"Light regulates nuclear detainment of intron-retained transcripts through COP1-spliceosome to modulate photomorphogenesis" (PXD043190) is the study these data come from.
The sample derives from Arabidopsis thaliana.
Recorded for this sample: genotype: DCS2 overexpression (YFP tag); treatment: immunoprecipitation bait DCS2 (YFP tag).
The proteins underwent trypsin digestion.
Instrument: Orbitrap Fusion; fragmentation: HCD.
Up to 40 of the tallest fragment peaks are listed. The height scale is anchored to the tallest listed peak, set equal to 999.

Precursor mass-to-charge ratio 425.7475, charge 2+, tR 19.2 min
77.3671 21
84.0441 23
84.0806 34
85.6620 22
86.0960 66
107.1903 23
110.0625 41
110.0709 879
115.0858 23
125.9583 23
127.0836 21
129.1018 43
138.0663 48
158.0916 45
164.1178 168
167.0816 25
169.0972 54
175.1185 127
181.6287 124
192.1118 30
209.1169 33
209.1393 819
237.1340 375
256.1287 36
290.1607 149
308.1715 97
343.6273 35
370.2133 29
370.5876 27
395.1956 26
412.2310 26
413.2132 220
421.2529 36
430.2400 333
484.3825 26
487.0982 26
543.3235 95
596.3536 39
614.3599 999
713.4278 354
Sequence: HVAIPASR (0.99)
Modified residues: none
Monoisotopic mass: 849.4821 Da
Error: -1.9 ppm
Measured neutral mass: 849.480 Da
Cleavage: one end was not made by the enzyme
Residues whose order the peaks leave open: P5-S7
Assignments: 175.1185: y1 | 430.2400: y4 | 543.3235: y5 | 614.3599: y6 | 713.4278: y7 | 237.1340: b2 | 308.1715: b3 | 421.2529: b4 | 158.0916: y1-NH3 | 412.2310: y4-H2O | 413.2132: y4-NH3 | 596.3536: y6-H2O | 290.1607: b3-H2O | 209.1393: a2 | 169.0972: PA internal | 256.1287: PAS internal | 86.0960: Imm-L/I | 110.0709: Imm-H